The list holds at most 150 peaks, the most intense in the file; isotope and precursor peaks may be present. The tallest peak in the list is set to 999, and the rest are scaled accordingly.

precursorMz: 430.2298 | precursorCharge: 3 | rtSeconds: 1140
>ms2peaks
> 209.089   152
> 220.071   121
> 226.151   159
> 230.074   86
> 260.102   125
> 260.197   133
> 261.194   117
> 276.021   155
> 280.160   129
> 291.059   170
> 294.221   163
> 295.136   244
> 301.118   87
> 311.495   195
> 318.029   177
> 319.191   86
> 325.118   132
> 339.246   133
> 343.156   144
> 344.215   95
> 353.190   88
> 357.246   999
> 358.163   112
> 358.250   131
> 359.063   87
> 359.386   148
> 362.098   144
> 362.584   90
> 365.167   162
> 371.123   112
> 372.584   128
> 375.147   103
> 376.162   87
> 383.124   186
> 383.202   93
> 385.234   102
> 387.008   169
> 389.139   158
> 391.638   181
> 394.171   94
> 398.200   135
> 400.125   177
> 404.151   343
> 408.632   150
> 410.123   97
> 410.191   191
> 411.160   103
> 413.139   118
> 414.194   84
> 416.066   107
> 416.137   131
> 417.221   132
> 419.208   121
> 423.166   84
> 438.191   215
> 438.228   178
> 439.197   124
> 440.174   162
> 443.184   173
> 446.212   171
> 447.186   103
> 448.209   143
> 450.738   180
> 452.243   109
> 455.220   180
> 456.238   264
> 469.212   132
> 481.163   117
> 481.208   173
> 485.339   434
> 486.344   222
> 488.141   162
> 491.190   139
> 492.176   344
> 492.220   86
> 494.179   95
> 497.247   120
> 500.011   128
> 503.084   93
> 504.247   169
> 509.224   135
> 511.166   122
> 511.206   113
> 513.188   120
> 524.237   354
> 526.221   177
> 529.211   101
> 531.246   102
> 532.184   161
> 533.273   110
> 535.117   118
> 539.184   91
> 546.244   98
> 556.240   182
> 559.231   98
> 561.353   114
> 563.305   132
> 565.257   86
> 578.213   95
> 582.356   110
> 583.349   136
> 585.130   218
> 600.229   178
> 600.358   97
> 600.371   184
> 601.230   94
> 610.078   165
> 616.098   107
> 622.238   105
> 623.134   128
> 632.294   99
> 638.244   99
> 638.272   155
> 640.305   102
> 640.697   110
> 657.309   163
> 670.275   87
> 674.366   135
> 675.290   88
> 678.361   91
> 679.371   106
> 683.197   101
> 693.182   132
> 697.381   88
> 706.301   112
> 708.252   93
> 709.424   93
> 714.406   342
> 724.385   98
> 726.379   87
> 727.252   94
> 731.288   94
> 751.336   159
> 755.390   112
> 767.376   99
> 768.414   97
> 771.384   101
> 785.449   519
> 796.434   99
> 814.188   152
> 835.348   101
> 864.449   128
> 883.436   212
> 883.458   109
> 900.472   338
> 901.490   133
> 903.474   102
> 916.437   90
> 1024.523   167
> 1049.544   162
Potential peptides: {"FQLDANDKPLK": "99%"}
PTMs: none
Error: -11.4 ppm
Intensity explained: 21%
Cleavages seen: 7 of 10
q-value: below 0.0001
Observed mass: 1287.668 Da
Stretches of unproven order: F1-L3, L10-K11
Annotated peaks:
| m/z | ion |
|---|---|
| 260.197 | y2 |
| 357.246 | y3 |
| 358.250 | y3 iso1 |
| 414.194 | int. LDAN |
| 416.137 | int. DAND |
| 450.738 | y8^2 |
| 455.220 | int. NDKP |
| 485.339 | y4 |
| 486.344 | y4 iso1 |
| 504.247 | b4 |
| 582.356 | y5-18 |
| 583.349 | y5-17 |
| 600.371 | y5 |
| 697.381 | y6-17 |
| 714.406 | y6 |
| 768.414 | y7-17 |
| 785.449 | y7 |
| 883.458 | y8-17 |
| 900.472 | y8 |

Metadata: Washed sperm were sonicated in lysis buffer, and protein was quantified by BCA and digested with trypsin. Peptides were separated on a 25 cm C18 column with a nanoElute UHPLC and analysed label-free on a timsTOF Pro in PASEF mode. Conditions of this sample: organism: Macaca fascicularis; material: sperm. Protease: trypsin. Run on timsTOF Pro.